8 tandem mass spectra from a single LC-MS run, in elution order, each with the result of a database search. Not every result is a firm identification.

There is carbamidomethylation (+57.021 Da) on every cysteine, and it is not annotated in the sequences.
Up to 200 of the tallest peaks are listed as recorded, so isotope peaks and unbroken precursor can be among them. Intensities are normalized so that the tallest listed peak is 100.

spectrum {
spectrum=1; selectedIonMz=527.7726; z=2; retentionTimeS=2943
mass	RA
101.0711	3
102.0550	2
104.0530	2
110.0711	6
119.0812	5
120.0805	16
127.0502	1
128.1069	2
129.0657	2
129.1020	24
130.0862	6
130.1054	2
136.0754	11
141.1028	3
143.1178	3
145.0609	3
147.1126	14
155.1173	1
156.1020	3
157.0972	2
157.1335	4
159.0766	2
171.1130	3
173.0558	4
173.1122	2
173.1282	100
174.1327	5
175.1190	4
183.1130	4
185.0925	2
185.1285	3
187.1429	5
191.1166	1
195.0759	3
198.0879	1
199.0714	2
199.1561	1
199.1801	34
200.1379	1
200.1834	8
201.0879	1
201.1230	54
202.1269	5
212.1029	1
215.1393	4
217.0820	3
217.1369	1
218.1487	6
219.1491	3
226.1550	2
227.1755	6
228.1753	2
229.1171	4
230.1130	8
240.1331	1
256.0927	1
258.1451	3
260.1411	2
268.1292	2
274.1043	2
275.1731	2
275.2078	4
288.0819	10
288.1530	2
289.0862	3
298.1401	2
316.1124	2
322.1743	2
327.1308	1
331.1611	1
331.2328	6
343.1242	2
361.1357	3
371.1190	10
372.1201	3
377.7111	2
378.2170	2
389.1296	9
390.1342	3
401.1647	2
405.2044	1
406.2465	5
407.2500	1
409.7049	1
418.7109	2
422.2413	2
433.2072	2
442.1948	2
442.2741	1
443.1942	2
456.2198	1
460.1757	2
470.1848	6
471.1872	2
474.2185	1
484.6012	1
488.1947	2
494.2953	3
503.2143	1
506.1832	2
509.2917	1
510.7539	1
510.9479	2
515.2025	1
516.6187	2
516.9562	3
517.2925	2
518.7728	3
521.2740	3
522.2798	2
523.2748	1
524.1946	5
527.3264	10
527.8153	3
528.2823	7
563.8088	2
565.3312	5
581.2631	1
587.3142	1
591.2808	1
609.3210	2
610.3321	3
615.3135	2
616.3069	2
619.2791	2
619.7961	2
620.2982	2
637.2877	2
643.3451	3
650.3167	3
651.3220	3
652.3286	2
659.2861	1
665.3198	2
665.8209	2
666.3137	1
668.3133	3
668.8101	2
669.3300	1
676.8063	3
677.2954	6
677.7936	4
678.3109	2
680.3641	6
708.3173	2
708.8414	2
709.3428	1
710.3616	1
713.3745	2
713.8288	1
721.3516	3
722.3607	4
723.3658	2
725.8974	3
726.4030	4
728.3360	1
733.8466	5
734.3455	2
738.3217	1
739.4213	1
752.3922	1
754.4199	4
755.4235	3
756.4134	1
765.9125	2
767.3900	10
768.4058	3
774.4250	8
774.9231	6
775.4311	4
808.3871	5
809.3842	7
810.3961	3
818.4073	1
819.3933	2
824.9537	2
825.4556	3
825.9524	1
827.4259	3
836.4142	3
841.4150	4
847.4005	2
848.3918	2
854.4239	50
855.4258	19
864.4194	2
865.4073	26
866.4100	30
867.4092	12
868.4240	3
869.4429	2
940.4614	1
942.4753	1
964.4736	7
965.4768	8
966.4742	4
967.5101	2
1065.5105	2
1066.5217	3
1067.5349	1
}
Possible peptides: {"SLSSDAYLAK": "very strong"}
Modified residues: none
Cleavages seen: 9 of 9
Measured neutral mass: 1053.531 Da
Peak labels:
mz,ion
129.1020,y(1)-H2O
130.0862,y(1)-NH3
130.1054,y(1)-H2O M+1
136.0754,imm. Y
147.1126,y(1)
173.1282,a(2)
174.1327,a(2) M+1
183.1130,b(2)-H2O
200.1379,y(2)-H2O
201.1230,b(2)
202.1269,b(2) M+1
218.1487,y(2)
256.0927,internal SDA-H2O
274.1043,internal SDA
288.1530,b(3)
331.2328,y(3)
361.1357,internal SSDA
418.7109,y(8)-H2O^2+
494.2953,y(4)
518.7728,precursor-H2O^2+
565.3312,y(5)
680.3641,y(6)
767.3900,y(7)
819.3933,b(8)-H2O
836.4142,y(8)-H2O
854.4239,y(8)
855.4258,y(8) M+1
967.5101,y(9)

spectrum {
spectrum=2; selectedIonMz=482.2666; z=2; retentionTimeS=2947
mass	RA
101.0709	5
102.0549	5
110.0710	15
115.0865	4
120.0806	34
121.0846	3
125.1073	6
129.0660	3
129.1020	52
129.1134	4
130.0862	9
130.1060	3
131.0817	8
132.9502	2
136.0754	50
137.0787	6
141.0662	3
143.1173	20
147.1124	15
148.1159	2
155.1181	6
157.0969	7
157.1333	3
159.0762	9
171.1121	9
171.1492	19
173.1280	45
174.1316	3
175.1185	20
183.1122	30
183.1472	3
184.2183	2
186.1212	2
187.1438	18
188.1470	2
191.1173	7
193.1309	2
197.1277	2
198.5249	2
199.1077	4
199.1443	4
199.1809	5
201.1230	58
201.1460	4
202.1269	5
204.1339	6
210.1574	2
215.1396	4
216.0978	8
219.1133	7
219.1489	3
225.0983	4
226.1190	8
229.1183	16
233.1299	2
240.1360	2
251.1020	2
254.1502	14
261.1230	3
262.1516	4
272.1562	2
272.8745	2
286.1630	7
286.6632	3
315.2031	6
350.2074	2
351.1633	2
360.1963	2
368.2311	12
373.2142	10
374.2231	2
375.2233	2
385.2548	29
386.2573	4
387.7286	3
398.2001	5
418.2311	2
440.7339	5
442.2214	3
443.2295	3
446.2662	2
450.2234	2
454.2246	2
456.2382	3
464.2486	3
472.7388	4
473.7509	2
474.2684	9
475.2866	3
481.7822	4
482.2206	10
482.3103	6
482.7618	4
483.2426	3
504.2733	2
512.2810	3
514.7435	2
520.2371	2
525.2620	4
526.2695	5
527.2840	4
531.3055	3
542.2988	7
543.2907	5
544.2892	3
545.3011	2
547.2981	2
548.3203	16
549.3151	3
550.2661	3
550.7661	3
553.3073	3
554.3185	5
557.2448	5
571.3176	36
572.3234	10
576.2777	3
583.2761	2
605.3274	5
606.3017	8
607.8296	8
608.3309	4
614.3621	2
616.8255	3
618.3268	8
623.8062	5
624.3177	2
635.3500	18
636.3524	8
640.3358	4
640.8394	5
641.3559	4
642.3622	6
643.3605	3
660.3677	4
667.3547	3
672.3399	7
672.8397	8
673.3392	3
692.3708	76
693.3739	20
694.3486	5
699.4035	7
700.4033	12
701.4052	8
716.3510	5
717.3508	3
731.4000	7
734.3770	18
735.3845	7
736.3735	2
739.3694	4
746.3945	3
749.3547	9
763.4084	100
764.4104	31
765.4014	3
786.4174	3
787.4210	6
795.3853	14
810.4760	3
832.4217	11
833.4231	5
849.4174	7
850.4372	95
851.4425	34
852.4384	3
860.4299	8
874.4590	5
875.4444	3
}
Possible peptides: {"LSAGSYPIR": "very strong"}
Modified residues: none
Cleavages seen: 7 of 8
Measured neutral mass: 962.519 Da
Peak labels:
mz,ion
101.0709,internal AG-CO
129.0660,internal AG
129.1134,imm. R
131.0817,internal SA-CO
136.0754,imm. Y
137.0787,imm. Y M+1
141.0662,internal SA-H2O
159.0762,internal SA
173.1280,a(2)
174.1316,a(2) M+1
175.1185,y(1)
183.1122,b(2)-H2O
201.1230,b(2)
202.1269,b(2) M+1
216.0978,internal SAG
233.1299,internal YP-CO
251.1020,internal SY
254.1502,b(3)-H2O
261.1230,internal YP
368.2311,y(3)-NH3
385.2548,y(3)
386.2573,y(3) M+1
398.2001,b(5)-H2O
473.7509,precursor-NH3^2+
548.3203,y(4)
618.3268,y(5)-NH3
635.3500,y(5)
636.3524,y(5) M+1
692.3708,y(6)
693.3739,y(6) M+1
763.4084,y(7)
764.4104,y(7) M+1
832.4217,y(8)-H2O
833.4231,y(8)-H2O M+1
850.4372,y(8)
851.4425,y(8) M+1
852.4384,y(8) M+2

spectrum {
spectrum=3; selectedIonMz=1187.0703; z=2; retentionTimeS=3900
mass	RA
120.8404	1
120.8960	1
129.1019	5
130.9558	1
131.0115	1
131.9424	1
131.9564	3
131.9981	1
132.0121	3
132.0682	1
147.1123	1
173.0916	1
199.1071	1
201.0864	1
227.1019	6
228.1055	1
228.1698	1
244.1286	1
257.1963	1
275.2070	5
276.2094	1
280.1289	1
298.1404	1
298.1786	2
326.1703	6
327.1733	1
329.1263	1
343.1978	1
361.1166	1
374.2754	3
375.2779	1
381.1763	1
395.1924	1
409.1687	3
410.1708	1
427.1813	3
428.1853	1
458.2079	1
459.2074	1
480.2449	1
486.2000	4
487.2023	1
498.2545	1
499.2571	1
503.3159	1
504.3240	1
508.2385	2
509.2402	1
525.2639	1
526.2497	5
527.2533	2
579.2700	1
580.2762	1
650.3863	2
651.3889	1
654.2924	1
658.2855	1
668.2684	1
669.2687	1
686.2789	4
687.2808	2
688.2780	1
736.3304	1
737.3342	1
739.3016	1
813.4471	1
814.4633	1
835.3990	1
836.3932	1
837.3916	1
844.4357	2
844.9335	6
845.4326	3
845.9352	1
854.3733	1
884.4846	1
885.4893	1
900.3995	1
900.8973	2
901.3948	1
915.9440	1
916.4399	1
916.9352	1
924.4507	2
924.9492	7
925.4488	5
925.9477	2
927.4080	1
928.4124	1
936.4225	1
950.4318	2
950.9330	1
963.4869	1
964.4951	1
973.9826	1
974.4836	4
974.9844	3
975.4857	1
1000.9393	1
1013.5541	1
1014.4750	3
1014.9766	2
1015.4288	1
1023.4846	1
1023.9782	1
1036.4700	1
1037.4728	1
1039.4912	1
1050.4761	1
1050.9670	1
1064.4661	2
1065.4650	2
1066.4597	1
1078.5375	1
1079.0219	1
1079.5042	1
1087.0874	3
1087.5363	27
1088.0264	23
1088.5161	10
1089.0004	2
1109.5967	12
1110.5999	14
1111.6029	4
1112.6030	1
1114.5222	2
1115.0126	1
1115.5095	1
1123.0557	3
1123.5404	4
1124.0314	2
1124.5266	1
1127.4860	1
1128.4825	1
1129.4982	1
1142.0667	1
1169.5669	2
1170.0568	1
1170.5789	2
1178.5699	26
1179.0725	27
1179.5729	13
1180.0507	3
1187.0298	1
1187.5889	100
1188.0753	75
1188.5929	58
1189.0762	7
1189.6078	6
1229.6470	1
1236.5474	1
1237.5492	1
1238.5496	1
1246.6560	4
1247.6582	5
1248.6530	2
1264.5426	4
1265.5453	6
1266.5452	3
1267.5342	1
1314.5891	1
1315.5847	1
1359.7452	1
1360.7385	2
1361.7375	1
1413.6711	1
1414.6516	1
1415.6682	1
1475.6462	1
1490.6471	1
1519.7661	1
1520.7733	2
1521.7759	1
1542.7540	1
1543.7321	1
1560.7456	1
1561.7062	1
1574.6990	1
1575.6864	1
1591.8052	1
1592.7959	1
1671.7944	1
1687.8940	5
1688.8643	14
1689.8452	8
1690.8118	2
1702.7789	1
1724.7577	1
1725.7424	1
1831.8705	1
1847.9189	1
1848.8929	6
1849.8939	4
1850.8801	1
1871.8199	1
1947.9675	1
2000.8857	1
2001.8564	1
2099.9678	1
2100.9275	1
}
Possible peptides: {"EAPEVCPACLHPQAYFEVKK": "very strong"}
Modified residues: only the fixed ones
Cleavages seen: 16 of 19
Measured neutral mass: 2372.126 Da
Peak labels:
mz,ion
129.1019,y(1)-H2O
147.1123,y(1)
173.0916,a(2)
201.0864,b(2)
257.1963,y(2)-H2O
275.2070,y(2)
276.2094,y(2) M+1
280.1289,b(3)-H2O
298.1404,b(3)
326.1703,internal PEV
327.1733,internal PEV M+1
329.1263,internal CPA
374.2754,y(3)
375.2779,y(3) M+1
409.1687,b(4)-H2O
410.1708,b(4)-H2O M+1
427.1813,b(4)
428.1853,b(4) M+1
486.2000,internal PEVC
487.2023,internal PEVC M+1
498.2545,a(5)
499.2571,a(5) M+1
503.3159,y(4)
504.3240,y(4) M+1
508.2385,b(5)-H2O
509.2402,b(5)-H2O M+1
526.2497,b(5)
527.2533,b(5) M+1
579.2700,internal PACLH
580.2762,internal PACLH M+1
650.3863,y(5)
651.3889,y(5) M+1
654.2924,internal PEVCPA
658.2855,a(6)
668.2684,b(6)-H2O
669.2687,b(6)-H2O M+1
686.2789,b(6)
687.2808,b(6) M+1
688.2780,b(6) M+2
736.3304,b(13)-H2O^2+
813.4471,y(6)
844.4357,y(14)^2+
854.3733,b(8)
884.4846,y(7)
885.4893,y(7) M+1
924.4507,y(15)^2+
927.4080,b(16)-NH3^2+
973.9826,y(16)^2+
1109.5967,y(9)
1110.5999,y(9) M+1
1111.6029,y(9) M+2
1112.6030,y(9) M+3
1127.4860,b(10)
1128.4825,b(10) M+1
1236.5474,a(11)
1246.6560,y(10)
1247.6582,y(10) M+1
1248.6530,y(10) M+2
1264.5426,b(11)
1265.5453,b(11) M+1
1266.5452,b(11) M+2
1359.7452,y(11)
1360.7385,y(11) M+1
1361.7375,y(11) M+2
1519.7661,y(12)
1520.7733,y(12) M+1
1521.7759,y(12) M+2

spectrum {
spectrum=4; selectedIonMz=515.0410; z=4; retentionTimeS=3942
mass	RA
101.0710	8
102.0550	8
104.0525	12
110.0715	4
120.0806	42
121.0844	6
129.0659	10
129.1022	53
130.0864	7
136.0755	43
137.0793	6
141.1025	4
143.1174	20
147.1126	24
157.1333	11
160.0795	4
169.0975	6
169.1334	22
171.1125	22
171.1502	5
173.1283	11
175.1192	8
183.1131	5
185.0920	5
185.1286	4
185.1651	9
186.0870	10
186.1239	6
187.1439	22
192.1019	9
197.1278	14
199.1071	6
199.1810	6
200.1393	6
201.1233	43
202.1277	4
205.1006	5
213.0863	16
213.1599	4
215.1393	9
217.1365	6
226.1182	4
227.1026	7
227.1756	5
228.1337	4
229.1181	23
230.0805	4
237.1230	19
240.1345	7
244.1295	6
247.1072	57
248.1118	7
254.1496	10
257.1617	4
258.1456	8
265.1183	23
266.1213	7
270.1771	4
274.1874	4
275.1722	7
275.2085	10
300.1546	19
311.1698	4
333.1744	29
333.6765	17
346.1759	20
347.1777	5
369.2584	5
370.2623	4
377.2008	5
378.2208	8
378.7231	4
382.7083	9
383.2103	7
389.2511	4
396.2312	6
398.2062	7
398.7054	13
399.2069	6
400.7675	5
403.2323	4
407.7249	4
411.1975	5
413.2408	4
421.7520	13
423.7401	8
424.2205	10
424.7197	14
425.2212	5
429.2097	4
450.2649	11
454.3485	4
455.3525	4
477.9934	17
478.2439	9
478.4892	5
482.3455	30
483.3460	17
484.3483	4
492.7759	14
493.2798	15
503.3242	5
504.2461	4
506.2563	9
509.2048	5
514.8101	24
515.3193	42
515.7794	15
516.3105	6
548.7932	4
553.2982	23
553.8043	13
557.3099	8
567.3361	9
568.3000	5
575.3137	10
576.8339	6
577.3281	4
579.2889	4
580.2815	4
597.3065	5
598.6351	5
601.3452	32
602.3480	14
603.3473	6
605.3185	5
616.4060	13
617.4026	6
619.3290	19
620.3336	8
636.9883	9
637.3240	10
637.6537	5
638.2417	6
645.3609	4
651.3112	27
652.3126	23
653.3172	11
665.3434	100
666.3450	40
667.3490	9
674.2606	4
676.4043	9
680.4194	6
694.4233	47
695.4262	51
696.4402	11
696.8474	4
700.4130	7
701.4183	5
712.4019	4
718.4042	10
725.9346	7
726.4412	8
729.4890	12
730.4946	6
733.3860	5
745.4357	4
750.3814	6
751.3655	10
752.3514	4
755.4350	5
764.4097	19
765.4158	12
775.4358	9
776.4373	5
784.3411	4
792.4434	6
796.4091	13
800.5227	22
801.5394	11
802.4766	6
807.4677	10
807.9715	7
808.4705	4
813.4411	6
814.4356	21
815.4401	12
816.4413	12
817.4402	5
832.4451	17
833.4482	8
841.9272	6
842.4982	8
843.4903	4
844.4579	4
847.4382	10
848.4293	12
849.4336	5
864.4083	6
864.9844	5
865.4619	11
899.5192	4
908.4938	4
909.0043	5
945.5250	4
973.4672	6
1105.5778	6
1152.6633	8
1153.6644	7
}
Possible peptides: {"LGASDYVAKPVNPDELLKK": "strong"}
Modified residues: none
Cleavages seen: 10 of 18
Measured neutral mass: 2056.135 Da
Peak labels:
mz,ion
102.0550,imm. E
129.1022,y(1)-H2O
130.0864,y(1)-NH3
136.0755,imm. Y
137.0793,imm. Y M+1
143.1174,a(2)
147.1126,y(1)
171.1125,b(2)
275.2085,y(2)
311.1698,b(4)-H2O
413.2408,y(7)-NH3^2+
421.7520,y(7)^2+
576.8339,y(10)^2+
676.4043,y(12)^2+
725.9346,y(13)^2+
726.4412,y(13)^2+ M+1
807.4677,y(14)^2+
807.9715,y(14)^2+ M+1
808.4705,y(14)^2+ M+2
842.4982,y(7)
864.9844,y(15)^2+
908.4938,y(16)^2+
1152.6633,y(10)
1153.6644,y(10) M+1
Further peaks fit a co-eluting peptide: RVILPDPVFNDQK (3+), giving y(2) 275.1722, b(3) 369.2584, b(4) 482.3455, y(5) 651.3112, b(6) 694.4233, y(6) 750.3814

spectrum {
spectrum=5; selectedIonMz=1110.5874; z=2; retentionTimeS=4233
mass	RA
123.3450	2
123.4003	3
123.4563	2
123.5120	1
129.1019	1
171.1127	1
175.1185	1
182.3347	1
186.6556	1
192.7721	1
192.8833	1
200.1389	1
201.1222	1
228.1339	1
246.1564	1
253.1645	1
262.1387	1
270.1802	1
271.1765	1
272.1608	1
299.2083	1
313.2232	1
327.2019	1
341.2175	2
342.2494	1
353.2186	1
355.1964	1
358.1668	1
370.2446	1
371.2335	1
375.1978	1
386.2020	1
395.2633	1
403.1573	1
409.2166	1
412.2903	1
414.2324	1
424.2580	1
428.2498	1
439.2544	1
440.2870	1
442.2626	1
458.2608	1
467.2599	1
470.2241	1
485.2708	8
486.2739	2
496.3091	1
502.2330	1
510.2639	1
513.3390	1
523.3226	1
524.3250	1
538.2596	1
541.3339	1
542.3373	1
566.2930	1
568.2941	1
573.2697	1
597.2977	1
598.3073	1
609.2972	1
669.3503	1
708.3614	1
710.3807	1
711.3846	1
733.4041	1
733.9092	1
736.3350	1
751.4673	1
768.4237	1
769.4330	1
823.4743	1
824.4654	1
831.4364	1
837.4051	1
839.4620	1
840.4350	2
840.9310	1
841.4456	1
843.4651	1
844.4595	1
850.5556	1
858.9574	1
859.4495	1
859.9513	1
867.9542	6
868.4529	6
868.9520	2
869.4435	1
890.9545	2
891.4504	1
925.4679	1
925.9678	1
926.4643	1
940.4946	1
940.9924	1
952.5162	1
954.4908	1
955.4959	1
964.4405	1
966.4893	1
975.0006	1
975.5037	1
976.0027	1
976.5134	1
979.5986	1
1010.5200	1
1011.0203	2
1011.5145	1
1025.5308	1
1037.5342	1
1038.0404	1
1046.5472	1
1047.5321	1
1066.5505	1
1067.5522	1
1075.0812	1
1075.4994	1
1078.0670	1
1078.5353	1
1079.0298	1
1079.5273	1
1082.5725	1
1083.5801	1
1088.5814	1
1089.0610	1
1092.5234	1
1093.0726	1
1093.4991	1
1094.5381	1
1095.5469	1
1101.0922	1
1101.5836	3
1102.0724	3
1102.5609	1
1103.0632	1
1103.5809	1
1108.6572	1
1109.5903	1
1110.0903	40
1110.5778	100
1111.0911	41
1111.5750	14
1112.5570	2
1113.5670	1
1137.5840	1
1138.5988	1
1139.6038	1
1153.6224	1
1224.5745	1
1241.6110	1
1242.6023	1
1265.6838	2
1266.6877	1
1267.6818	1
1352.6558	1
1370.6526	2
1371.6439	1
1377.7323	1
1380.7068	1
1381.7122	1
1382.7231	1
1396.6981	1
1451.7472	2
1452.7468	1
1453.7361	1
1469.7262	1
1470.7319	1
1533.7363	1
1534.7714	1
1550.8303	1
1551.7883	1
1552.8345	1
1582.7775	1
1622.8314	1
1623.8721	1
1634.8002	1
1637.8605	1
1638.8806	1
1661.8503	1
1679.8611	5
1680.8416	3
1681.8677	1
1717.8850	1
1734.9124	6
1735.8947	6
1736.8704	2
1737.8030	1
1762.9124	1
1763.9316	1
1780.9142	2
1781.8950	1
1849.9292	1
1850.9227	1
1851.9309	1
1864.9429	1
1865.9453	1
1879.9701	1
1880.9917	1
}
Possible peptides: {"LGVAVTPLVEEPGDTQRPVDK": "strong"}
Modified residues: none
Cleavages seen: 13 of 20
Measured neutral mass: 2219.160 Da
Peak labels:
mz,ion
129.1019,y(1)-H2O
171.1127,b(2)
228.1339,internal GVA
262.1387,y(2)
270.1802,b(3)
272.1608,internal AVT
313.2232,a(4)
327.2019,internal GVAV
341.2175,b(4)
412.2903,a(5)
439.2544,internal PLVE
440.2870,b(5)
458.2608,y(4)
513.3390,a(6)
523.3226,b(6)-H2O
524.3250,b(6)-H2O M+1
541.3339,b(6)
542.3373,b(6) M+1
568.2941,internal PLVEE
751.4673,b(8)
831.4364,y(15)-H2O^2+
840.4350,y(15)^2+
840.9310,y(15)^2+ M+1
843.4651,y(7)
890.9545,y(16)^2+
891.4504,y(16)^2+ M+1
940.4946,y(17)^2+
940.9924,y(17)^2+ M+1
1025.5308,y(19)^2+
1037.5342,b(20)^2+
1038.0404,b(20)^2+ M+1
1101.5836,precursor-H2O^2+
1112.5570,y(10)
1113.5670,y(10) M+1
1224.5745,y(11)-NH3
1241.6110,y(11)
1352.6558,y(12)-H2O
1370.6526,y(12)
1377.7323,b(14)
1469.7262,y(13)
1470.7319,y(13) M+1
1661.8503,y(15)-H2O
1679.8611,y(15)
1762.9124,b(17)
1780.9142,y(16)
1879.9701,y(17)
Further peaks fit a co-eluting peptide: AKAVDPSVADKANELISTYAR (2+), giving y(1) 175.1185, b(2) 200.1389, y(2) 246.1564, b(3) 271.1765, b(4) 370.2446, y(3) 409.2166, b(5) 485.2708, y(4) 510.2639, y(5) 597.2977, y(6) 710.3807, b(8) 768.4237, b(9) 839.4620, b(10) 954.4908, y(9) 1066.5505, y(10) 1137.5840, b(12) 1153.6224, y(11) 1265.6838, y(12) 1380.7068, b(14) 1396.6981, y(13) 1451.7472, y(17) 1849.9292

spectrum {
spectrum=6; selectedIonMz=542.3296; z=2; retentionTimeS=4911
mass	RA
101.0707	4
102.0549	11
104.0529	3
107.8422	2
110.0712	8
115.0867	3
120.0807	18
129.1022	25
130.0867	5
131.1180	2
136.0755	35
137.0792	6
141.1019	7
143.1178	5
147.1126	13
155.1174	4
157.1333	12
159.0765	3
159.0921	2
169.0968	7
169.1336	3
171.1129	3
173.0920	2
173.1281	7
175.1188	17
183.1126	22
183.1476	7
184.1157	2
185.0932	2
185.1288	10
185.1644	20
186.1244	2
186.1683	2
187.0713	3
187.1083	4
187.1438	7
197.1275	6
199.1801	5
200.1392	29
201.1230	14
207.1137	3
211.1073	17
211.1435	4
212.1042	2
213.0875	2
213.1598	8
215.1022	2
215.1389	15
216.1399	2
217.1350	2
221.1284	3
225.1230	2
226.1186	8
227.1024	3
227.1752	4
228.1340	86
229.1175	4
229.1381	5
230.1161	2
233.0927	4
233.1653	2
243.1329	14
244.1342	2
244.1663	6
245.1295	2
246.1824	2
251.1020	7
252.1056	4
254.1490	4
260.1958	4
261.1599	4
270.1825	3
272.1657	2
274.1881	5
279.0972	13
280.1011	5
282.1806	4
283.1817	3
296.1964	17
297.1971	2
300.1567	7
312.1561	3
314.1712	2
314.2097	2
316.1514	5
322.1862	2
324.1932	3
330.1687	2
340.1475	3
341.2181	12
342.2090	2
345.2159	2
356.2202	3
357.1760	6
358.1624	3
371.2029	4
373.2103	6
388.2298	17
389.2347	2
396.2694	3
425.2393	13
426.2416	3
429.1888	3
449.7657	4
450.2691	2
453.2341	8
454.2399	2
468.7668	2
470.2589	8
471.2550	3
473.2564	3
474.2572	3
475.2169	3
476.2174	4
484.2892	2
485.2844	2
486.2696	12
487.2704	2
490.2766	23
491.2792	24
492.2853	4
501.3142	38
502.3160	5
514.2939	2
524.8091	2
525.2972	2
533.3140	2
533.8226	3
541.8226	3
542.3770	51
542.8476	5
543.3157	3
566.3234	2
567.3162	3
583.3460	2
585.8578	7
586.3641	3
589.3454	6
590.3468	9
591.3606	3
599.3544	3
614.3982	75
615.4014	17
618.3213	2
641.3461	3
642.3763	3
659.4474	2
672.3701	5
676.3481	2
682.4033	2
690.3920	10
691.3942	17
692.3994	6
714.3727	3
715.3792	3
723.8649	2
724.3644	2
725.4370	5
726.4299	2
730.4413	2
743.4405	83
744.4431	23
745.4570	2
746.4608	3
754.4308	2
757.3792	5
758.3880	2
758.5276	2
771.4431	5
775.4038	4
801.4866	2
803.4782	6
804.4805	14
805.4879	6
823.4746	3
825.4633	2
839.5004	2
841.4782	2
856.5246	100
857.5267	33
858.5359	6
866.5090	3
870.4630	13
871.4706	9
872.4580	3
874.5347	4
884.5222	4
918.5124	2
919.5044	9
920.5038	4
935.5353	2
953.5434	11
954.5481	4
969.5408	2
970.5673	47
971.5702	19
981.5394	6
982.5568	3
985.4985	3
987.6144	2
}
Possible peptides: {"INLELLNVR": "very strong"}
Modified residues: none
Cleavages seen: 8 of 8
Measured neutral mass: 1082.645 Da
Peak labels:
mz,ion
102.0549,imm. E
175.1188,y(1)
199.1801,internal LL-CO
200.1392,a(2)
211.1073,b(2)-NH3
215.1389,internal LE-CO
216.1399,internal LE-CO M+1
225.1230,internal LE-H2O
227.1752,internal LL
228.1340,b(2)
229.1381,b(2) M+1
243.1329,internal LE
244.1342,internal LE M+1
274.1881,y(2)
324.1932,b(3)-NH3
341.2181,b(3)
356.2202,internal LEL
357.1760,internal NLE
371.2029,y(3)-NH3
388.2298,y(3)
389.2347,y(3) M+1
453.2341,b(4)-NH3
454.2399,b(4)-NH3 M+1
470.2589,b(4)
484.2892,y(4)-NH3
501.3142,y(4)
502.3160,y(4) M+1
566.3234,b(5)-NH3
583.3460,b(5)
614.3982,y(5)
615.4014,y(5) M+1
725.4370,y(6)-H2O
743.4405,y(6)
744.4431,y(6) M+1
839.5004,y(7)-NH3
856.5246,y(7)
857.5267,y(7) M+1
858.5359,y(7) M+2
953.5434,y(8)-NH3
954.5481,y(8)-NH3 M+1
970.5673,y(8)
971.5702,y(8) M+1

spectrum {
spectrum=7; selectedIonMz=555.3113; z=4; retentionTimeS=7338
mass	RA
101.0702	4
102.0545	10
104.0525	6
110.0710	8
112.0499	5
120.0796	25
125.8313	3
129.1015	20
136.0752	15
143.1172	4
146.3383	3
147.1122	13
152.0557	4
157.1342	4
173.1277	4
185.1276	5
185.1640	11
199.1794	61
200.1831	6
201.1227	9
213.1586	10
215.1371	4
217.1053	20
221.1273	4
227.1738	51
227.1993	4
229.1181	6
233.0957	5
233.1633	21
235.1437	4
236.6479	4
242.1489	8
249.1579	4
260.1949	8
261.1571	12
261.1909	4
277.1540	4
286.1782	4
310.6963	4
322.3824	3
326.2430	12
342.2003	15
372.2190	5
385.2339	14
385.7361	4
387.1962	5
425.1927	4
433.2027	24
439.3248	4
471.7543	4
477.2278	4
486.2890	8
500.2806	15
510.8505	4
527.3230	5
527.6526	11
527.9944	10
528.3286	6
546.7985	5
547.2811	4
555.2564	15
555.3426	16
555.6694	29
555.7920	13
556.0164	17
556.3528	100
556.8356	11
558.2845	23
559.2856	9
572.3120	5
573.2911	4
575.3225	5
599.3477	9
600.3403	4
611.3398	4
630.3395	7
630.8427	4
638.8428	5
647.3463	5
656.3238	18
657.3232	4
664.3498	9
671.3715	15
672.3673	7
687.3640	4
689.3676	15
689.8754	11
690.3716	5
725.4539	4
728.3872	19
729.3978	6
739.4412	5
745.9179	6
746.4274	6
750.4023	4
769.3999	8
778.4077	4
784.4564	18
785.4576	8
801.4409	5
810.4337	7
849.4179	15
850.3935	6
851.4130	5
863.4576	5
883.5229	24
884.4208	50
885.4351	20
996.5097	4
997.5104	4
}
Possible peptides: {"TREIVELTQLAHNLNPELK": "very strong"}
Modified residues: none
Cleavages seen: 10 of 18
Measured neutral mass: 2217.216 Da
Peak labels:
mz,ion
101.0702,imm. Q
102.0545,imm. E
110.0710,imm. H
129.1015,y(1)-H2O
147.1122,y(1)
260.1949,y(2)
387.1962,b(3)
471.7543,b(8)^2+
486.2890,y(4)
500.2806,b(4)
599.3477,b(5)
600.3403,y(5)
611.3398,y(16)^3+
630.3395,y(11)-NH3^2+
630.8427,y(11)-NH3^2+ M+1
638.8428,y(11)^2+
687.3640,b(12)-H2O^2+
689.3676,y(12)^2+
689.8754,y(12)^2+ M+1
690.3716,y(12)^2+ M+2
728.3872,b(6)
745.9179,y(13)^2+
801.4409,b(14)-NH3^2+
810.4337,y(14)^2+
Further peaks fit a co-eluting peptide: LLVILPEANK (2+), giving b(2) 227.1738, b(3) 326.2430, b(4) 439.3248, y(5) 558.2845, y(6) 671.3715, y(7) 784.4564, y(8) 883.5229

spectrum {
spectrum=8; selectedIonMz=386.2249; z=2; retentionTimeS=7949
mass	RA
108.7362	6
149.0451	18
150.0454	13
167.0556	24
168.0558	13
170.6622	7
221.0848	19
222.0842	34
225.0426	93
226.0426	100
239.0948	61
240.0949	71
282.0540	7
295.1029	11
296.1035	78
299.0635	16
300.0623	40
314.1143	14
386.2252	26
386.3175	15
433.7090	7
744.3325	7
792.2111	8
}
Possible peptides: {"[Gln->pyro-Glu]-QAMVVLK": "weak"}
Measured neutral mass: 770.435 Da
Peak labels:
mz,ion
296.1035,b(3)-H2O
314.1143,b(3)
386.2252,precursor^2+

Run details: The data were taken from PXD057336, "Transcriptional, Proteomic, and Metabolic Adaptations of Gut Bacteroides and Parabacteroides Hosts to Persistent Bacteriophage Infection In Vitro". Enzymatic digestion was performed using trypsin. Recorded with HCD fragmentation (instrument: Orbitrap Exploris 480).